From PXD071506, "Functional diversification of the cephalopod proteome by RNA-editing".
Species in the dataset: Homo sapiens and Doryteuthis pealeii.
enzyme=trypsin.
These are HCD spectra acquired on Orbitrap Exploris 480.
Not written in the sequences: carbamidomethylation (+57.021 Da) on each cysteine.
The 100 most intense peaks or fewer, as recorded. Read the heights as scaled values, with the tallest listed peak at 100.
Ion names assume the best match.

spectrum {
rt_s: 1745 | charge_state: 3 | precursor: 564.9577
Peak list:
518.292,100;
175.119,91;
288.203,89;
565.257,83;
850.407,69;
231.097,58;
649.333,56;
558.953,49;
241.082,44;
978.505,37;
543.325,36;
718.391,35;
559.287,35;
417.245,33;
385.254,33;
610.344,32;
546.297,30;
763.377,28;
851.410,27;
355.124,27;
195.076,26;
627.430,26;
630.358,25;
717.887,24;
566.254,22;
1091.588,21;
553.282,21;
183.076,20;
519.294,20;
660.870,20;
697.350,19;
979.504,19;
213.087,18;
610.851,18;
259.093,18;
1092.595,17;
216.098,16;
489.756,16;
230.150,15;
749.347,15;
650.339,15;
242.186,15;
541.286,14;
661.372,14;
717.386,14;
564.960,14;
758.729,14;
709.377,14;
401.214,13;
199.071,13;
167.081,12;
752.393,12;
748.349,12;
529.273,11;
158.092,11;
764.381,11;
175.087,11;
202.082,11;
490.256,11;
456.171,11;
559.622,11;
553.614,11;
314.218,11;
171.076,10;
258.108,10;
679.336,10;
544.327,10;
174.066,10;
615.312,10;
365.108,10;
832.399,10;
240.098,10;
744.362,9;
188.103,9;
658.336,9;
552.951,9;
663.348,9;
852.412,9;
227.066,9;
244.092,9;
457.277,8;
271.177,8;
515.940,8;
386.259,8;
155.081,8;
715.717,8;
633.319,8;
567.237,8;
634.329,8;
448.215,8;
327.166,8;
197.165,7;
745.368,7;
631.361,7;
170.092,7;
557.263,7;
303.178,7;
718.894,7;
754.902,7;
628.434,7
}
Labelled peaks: 175.12 [y1] | 288.20 [y2] | 417.25 [y3] | 518.29 [y4] | 649.33 [y5] | 763.38 [y6] | 850.41 [y7] | 978.51 [y8] | 489.76 [y8++] | 1091.59 [y9] | 546.30 [y9++] | 610.34 [y10++] | 660.87 [y11++] | 717.89 [y12++] | 259.09 [b2] | 158.09 [y1-NH3] | 271.18 [y2-NH3] | 832.40 [y7-H2O] | 709.38 [y12-NH3++] | 241.08 [b2-H2O] | 355.12 [b3-H2O] | 456.17 [b4-H2O] | 697.35 [b6-H2O] | 231.10 [a2] | 558.95 [parent-H2O+++] | 564.96 [parent+++] | 188.10 [internal NT-CO] | 202.08 [internal SN] | 216.10 [internal NT] | 230.15 [internal TK] | 242.19 [internal KL] | 244.09 [internal EN] | 457.28 [internal NTKL] | 490.26 [y8++ isotope] | 519.29 [y4 isotope] | 559.29 [parent-H2O+++ isotope] | 559.62 [parent-H2O+++ 2nd isotope] | 610.85 [y10++ isotope] | 650.34 [y5 isotope] | 661.37 [y11++ isotope] | 718.39 [y12++ isotope] | 718.89 [y12++ 2nd isotope] | 764.38 [y6 isotope] | 851.41 [y7 isotope] | 852.41 [y7 2nd isotope] | 979.50 [y8 isotope] | 1092.60 [y9 isotope]
ID: EENTKLKSNMTEIR (near certain, 99%)
Modifications: none; Molecular formula: C69H121N21O26S; Calculated mass: 1691.8512 Da; Explained intensity: 63%; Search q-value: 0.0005; Observed mass: 1691.851 Da